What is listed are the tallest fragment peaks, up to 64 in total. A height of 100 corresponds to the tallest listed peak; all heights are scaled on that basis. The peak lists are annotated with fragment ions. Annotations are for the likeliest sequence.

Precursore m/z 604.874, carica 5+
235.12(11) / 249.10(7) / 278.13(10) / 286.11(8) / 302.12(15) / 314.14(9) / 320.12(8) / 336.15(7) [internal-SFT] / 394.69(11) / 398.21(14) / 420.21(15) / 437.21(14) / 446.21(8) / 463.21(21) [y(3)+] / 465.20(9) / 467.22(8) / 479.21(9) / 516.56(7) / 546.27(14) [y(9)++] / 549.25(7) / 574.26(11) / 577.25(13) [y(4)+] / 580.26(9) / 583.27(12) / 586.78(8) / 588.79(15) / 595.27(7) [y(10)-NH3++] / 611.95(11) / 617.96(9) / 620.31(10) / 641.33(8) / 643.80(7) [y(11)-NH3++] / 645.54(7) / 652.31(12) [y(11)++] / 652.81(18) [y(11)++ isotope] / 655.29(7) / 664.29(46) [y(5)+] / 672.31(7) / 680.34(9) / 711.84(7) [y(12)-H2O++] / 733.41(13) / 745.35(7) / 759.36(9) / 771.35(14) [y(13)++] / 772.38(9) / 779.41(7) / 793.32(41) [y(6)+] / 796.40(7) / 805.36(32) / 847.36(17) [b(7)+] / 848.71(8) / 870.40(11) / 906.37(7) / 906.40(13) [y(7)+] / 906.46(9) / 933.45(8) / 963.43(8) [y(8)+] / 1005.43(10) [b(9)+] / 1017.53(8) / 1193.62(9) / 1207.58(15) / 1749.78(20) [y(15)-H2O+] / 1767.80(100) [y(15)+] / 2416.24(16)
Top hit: (+27.99)-SMTPHQHASFTPETHPDKGLESNQC(+57.02)R
How sure: speculative
Next best: -

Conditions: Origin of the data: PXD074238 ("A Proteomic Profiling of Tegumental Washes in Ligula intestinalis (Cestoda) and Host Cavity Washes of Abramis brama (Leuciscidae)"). The peptides result from digestion with trypsin. The spectra were recorded on timsTOF Pro.